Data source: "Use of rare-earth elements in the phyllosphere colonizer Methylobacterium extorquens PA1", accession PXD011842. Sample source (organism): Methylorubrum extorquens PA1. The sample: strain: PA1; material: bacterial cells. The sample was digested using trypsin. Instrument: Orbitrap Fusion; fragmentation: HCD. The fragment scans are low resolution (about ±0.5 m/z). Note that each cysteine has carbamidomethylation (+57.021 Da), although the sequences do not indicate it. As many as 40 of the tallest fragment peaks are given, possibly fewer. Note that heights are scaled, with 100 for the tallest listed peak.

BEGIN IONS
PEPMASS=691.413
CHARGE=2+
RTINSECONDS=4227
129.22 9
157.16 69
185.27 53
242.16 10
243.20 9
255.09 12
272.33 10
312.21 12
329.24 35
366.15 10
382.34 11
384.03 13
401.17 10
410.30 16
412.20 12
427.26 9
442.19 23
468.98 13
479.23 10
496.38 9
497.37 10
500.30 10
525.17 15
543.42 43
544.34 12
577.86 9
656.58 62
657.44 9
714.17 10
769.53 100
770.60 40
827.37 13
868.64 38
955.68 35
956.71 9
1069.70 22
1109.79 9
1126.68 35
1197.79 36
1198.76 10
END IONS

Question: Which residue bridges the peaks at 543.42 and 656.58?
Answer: The observed gap, 113.16, agrees with the residue mass of leucine or isoleucine (L/I), 113.08.

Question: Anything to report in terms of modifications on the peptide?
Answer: The answer is no.

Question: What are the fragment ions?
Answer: 272.33 (y2 +PR), 329.24 (y3 +G), 543.42 (y5 +TL), 656.58 (y6 +L), 769.53 (y7 +L), 868.64 (y8 +V), 955.68 (y9 +S), 1069.70 (y10 +N), 1126.68 (y11 +G), 1197.79 (y12 +A), 185.27 (b2 +AL), 427.26 (b5 +AGN), 312.21 (y3-NH3), 1109.79 (y11-NH3), 410.30 (b5-NH3), 496.38 (b6-H2O), 497.37 (b6-NH3), 157.16 (a2 or y1-H2O), 544.34 (y5 isotope), 657.44 (y6 isotope), 770.60 (y7 isotope), 956.71 (y9 isotope), 1198.76 (y12 isotope)

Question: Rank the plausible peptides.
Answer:
1. ALAGNSVLLTLGPR - very high, 99%

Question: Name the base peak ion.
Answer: The peak at m/z 769.53 belongs to y7, i.e. the last 7 residues (LLTLGPR), charge 1+.

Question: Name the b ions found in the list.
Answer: b2 and b5.

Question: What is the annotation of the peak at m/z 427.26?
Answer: The identity of the m/z 427.26 peak is b5: the first 5 residues (ALAGN), charge 1+.

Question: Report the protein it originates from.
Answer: Uncharacterized protein (KEC54_11315, A0A2N9ATB1), residues 198 to 211 (other genes whose proteins hold it: 1).